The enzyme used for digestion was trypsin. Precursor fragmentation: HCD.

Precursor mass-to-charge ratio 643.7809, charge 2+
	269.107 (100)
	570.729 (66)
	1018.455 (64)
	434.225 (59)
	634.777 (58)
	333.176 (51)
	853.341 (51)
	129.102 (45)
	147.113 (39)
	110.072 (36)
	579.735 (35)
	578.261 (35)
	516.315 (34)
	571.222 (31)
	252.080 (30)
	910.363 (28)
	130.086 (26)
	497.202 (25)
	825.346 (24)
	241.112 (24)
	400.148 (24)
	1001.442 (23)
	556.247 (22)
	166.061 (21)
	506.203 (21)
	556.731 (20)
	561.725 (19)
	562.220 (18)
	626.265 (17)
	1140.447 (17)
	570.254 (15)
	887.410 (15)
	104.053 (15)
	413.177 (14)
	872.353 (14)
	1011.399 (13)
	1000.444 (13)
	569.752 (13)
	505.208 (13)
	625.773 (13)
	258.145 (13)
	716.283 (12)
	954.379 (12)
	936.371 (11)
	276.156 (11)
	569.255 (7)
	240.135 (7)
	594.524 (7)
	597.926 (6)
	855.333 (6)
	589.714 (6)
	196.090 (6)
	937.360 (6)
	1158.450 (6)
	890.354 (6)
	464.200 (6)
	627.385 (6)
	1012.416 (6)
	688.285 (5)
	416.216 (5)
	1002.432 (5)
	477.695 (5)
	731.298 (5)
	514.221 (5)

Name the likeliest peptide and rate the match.
* MHMRC[Carbamidomethyl]HTGEK (near certain)

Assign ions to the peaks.
M immonium at 104.05, H immonium at 110.07, y1-H2O at 129.10, y1-NH3 at 130.09, y1 at 147.11, a2 at 241.11, y2-H2O at 258.15, b2 at 269.11, y2 at 276.16, y3 at 333.18, b3 at 400.15, y4-H2O at 416.22, y4 at 434.23, b7²⁺ at 477.70, b8-H2O²⁺ at 497.20, b8²⁺ at 506.20, b4 at 556.25, b9-H2O²⁺ at 561.73, b9-NH3²⁺ at 562.22, y9-H2O²⁺ at 569.26, y9-NH3²⁺ at 569.75, y9-NH3²⁺ 13C at 570.25, b9²⁺ at 570.73, y9²⁺ at 578.26, prec-H2O²⁺ at 634.78, a5 at 688.29, b5 at 716.28, a6 at 825.35, b6 at 853.34, y7 at 887.41, b7-H2O at 936.37, b7-NH3 at 937.36, b7 at 954.38, y8-H2O at 1000.44, b8 at 1011.40, y8 at 1018.46, b9 at 1140.45

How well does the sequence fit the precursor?
We calculate m/z 643.7812, so the error is -0.4 ppm.

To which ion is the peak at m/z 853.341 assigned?
The peak at m/z 853.341 is assigned to b6, which represents the first 6 residues (MHMRCH), charge 1+.